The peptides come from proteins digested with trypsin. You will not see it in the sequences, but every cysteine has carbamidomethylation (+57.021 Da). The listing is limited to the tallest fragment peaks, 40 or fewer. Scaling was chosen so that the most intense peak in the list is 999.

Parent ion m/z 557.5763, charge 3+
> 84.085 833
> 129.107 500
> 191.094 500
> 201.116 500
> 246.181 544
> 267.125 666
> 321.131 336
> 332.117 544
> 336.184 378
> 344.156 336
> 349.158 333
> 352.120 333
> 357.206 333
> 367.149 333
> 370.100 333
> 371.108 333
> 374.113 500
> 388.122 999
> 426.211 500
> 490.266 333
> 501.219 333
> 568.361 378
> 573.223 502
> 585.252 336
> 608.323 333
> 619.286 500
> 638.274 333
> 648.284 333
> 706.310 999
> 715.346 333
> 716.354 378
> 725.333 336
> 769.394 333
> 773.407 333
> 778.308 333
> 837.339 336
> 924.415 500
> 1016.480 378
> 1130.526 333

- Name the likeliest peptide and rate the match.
  LEEEM(+15.99)VSMSEDEVK
Estimated confidence: good
Other contenders: LEEEMVSM(+15.99)SEDEVK [speculative]
Same sequence; the site is what is uncertain.

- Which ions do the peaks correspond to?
  - y6, 706.310
- y2, 246.181
- int EDE, 374.113
- y5, 619.286
- y8, 924.415
- y7, 837.339
- y3-H2O, 357.206
- y4, 490.266
- b4, 501.219

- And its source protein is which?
  Ribosome-binding ATPase YchF (ychF, A0A1Q9J8R5, Helicobacter pylori), residues 243 to 256.